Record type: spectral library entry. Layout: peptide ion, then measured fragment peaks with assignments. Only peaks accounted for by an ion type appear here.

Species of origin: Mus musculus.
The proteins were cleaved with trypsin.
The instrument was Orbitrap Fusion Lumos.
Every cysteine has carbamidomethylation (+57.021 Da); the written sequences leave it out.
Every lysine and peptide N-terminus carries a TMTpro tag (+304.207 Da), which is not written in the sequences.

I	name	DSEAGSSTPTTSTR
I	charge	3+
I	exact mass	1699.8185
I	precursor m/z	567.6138
m=158.092 h=5 [y1-NH3]
m=171.113 h=3 [int. TP-CO]
m=175.119 h=21 [y1]
m=199.107 h=3 [int. TP]
m=305.214 h=100 [cleaved tag]
m=331.677 h=7 [y6(2+)]
m=363.198 h=3 [y3]
m=420.241 h=11 [b1]
m=464.246 h=9 [y4]
m=489.262 h=5 [b2-H2O]
m=507.273 h=11 [b2]
m=565.293 h=16 [y5]
m=608.320 h=8 [a3]
m=636.315 h=48 [b3]
m=644.335 h=4 [y6-H2O]
m=645.320 h=4 [y6-NH3]
m=662.346 h=51 [y6]
m=679.358 h=4 [a4]
m=707.352 h=12 [b4]
m=763.392 h=5 [y7]
m=764.373 h=16 [b5]
m=833.394 h=4 [b6-H2O]
m=850.425 h=7 [y8]
m=851.406 h=3 [b6]
m=920.426 h=6 [b7-H2O]
m=994.477 h=3 [y10]
Confidence: confident